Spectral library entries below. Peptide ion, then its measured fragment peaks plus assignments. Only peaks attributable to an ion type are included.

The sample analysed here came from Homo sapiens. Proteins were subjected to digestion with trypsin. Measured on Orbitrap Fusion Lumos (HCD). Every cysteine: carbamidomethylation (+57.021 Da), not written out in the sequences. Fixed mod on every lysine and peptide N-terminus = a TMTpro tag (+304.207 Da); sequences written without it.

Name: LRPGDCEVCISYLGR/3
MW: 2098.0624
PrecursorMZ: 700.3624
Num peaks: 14
175.119 25 y1
422.255 91 b5(2+)
557.373 19 b2-NH3
566.792 26 b7(2+)
595.320 31 y5
616.326 19 b8(2+)
696.340 32 b9(2+)
752.884 18 b10(2+)
787.393 29 b11-H2O(2+)
796.399 41 b11(2+)
868.435 50 y7
967.501 29 y8
1256.576 100 y10
1525.676 39 y13
Confidence: confident, 99%

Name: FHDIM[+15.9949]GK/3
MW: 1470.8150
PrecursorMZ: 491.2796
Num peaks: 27
110.071 21 H immonium
253.093 5 int. HD
295.175 27 b2(2+)
296.193 8 y3-CH4SO(2+)
305.214 7 cleaved tag
319.679 2 y3-NH3(2+)
328.192 3 y3(2+)
352.688 100 b3(2+)
409.230 6 b4(2+)
424.288 7 a1
451.320 8 y1
452.283 35 b1
469.946 2 parent-CH4SO(3+)
478.779 2 y6-CH4SO(2+)
508.342 33 y2
510.777 2 y6(2+)
561.348 4 a2
589.343 6 b2
591.379 29 y3-CH4SO
655.377 11 y3
704.369 23 b3
704.463 6 y4-CH4SO
768.463 2 y4
789.456 2 a4
817.452 3 b4
819.490 3 y5-CH4SO
883.491 1 y5
Confidence: confident, 99%

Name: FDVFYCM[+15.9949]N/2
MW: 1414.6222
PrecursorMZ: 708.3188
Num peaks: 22
120.081 44 F immonium
136.076 62 Y immonium
216.098 24 y2-CH4SO
262.086 12 y2-H2O
263.070 10 y2-NH3
280.096 53 y2
305.214 14 cleaved tag
308.073 20 int. CM[+15.9949]
324.101 10 int. YC
376.129 7 y3-CH4SO
422.117 7 y3-H2O
423.100 6 y3-NH3
424.288 4 a1
440.127 25 y3
452.283 12 b1
567.310 94 b2
638.383 10 a3
666.379 100 b3
785.451 15 a4
813.447 83 b4
948.516 9 a5
976.511 17 b5
Confidence: confident, 99%